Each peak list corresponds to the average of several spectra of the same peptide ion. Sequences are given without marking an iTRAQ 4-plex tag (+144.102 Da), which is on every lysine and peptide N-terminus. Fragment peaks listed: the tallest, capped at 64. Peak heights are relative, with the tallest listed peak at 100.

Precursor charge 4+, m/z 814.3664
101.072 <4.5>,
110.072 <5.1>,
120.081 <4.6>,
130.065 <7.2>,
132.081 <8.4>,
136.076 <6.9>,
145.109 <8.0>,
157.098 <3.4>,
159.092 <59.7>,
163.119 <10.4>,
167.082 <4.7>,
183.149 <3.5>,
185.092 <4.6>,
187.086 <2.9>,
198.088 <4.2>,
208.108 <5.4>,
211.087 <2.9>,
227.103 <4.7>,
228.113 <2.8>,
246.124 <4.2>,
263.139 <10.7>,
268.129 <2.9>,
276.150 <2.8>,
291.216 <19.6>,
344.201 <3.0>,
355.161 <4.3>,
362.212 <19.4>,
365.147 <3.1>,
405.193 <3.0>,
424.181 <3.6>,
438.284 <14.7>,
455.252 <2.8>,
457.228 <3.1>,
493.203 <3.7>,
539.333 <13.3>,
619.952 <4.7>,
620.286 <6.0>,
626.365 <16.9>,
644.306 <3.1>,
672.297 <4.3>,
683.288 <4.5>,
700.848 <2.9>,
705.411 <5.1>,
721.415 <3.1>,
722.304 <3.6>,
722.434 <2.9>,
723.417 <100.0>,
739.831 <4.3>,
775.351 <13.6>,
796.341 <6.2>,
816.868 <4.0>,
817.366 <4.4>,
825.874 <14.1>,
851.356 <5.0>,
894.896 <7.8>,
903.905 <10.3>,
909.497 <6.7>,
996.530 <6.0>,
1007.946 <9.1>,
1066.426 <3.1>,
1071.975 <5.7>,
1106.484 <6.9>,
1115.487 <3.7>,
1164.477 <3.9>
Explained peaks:
* 291.216 = y1
* 438.284 = y2
* 539.333 = y3
* 626.365 = y4
* 723.417 = y5
* 362.212 = y5 2+
* 909.497 = y6
* 455.252 = y6 2+
* 996.530 = y7
* 276.150 = b1
* 405.193 = b2
* 851.356 = b6
* 683.288 = b10 2+
* 739.831 = b11 2+
* 775.351 = b12 2+
* 825.874 = b13 2+
* 705.411 = y5-H2O
* 816.868 = b13-H2O 2+
* 817.366 = b13-NH3 2+
* 903.905 = b15-H3PO4 2+
* 1164.477 = b19-H2O 2+
* 157.098 = int PS-CO
* 167.082 = int PS-H2O
* 185.092 = int PS
* 227.103 = int PE
* 355.161 = int PEQ
* 101.072 = imm(Q)
* 120.081 = imm(F)
* 159.092 = imm(W)
* 145.109 = cleaved tag
Best match: MESTEENEDRLATSS[Phospho]PEQSWPSTFK - 80%; or MESTEENEDRLATS[Phospho]SPEQSWPSTFK - 15%
Protein match: Protein PML (Pml, Q60953)
Organism: Mus musculus

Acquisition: Sample source (organism): Mus musculus. For these spectra the fragmentation method was HCD.